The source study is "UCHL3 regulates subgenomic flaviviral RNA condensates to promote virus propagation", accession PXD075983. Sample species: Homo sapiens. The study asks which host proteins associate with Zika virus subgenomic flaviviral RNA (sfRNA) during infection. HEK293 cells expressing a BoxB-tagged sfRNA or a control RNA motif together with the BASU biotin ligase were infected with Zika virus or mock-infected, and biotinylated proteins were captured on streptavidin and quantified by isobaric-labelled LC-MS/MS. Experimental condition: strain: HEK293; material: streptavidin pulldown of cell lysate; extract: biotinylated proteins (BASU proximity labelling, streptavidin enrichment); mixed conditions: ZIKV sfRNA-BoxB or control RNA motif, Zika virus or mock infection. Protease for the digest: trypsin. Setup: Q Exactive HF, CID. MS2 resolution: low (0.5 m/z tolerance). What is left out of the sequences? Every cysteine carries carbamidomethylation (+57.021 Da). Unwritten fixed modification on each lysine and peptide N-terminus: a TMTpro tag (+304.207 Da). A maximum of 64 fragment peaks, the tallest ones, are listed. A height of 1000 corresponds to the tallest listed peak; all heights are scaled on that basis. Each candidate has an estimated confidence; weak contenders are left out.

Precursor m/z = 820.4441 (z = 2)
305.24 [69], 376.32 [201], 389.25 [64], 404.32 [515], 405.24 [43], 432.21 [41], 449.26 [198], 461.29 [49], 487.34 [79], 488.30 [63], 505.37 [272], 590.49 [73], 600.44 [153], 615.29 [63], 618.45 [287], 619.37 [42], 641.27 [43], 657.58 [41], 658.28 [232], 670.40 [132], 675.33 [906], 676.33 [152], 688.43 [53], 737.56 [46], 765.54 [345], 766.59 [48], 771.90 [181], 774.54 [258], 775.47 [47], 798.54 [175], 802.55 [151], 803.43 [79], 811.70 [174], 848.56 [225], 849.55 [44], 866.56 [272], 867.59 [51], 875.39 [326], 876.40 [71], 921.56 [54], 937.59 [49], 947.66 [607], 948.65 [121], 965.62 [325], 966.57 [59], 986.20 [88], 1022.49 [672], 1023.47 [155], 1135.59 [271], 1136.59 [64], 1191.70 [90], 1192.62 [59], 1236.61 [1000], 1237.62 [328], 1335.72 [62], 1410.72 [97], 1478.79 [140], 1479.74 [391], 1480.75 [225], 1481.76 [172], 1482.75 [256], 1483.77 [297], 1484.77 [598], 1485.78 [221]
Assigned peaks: {"y3": 449.26, "y5": 675.33, "y6": 774.54, "y7": 875.39, "y8": 1022.49, "y9": 1135.59, "y10": 1236.61, "b1": 404.32, "b2": 505.37, "b3": 618.45, "b4": 765.54, "b5": 866.56, "b6": 965.62, "b8": 1191.70, "y3-NH3": 432.21, "y5-NH3": 658.28, "b2-H2O": 487.34, "b3-H2O": 600.44, "b5-H2O": 848.56, "b6-H2O": 947.66, "a1": 376.32, "a3": 590.49, "a4": 737.56, "a6": 937.59, "parent-H2O²⁺": 811.70, "b1+i": 405.24, "b3+i": 619.37, "y5+i": 676.33, "b4+i": 766.59, "y6+i": 775.47, "b5+i": 867.59, "y7+i": 876.40, "b6-H2O+i": 948.65, "b6+i": 966.57, "y8+i": 1023.47, "y9+i": 1136.59, "b8+i": 1192.62, "y10+i": 1237.62}
Assignment: VTIFTVPENCR (99%)
Formula: C66[13C]7H119N17[15N]2O21S
Bond coverage: 7 of 10
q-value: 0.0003